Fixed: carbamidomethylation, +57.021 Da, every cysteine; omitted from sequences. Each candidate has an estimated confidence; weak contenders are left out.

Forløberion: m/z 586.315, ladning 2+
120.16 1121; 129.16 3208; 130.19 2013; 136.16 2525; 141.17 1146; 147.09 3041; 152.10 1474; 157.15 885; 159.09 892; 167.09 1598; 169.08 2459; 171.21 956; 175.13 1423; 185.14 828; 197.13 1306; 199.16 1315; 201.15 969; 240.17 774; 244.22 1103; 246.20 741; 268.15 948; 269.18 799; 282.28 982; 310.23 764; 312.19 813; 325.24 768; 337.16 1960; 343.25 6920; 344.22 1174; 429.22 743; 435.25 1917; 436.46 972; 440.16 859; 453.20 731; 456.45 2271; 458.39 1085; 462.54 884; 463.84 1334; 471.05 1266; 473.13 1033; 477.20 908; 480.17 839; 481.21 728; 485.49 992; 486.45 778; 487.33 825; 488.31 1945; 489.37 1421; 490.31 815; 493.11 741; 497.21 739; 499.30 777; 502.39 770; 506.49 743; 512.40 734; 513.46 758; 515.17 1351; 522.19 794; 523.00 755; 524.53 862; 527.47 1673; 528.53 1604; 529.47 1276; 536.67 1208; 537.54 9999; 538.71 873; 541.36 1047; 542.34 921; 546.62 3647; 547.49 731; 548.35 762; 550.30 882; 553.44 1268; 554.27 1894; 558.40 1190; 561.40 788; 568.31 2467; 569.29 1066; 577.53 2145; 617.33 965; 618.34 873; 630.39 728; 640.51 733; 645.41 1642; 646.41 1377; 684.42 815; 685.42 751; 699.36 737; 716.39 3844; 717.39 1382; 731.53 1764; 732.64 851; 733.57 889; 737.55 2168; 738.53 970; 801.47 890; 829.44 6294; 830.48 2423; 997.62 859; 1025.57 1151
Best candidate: Y(ph)VLGATLARK [95%]
PTMs: phosphorylation on Y1
Formula: C50H87N14O16P
Calculated monoisotopic mass: 1170.6162 Da
Cleavages seen: 4 of 9
Order not shown by the fragments: Y1-V2, G4-T6, L7-R9
Fragment matches:
129.16 y1-H2O
147.09 y1
325.24 b2-H2O
343.25 b2
487.33 y4
577.53 precursor-H2O++
699.36 y7-NH3
716.39 y7
717.39 y7 isotope
829.44 y8
830.48 y8 isotope
1025.57 b9

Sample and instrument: Sample species: Homo sapiens. Sample conditions: material: fresh frozen brain tissue; clinical group: normal brain. For these measurements the instrument was Orbitrap Fusion Lumos. MS2 resolution: low (0.5 m/z tolerance).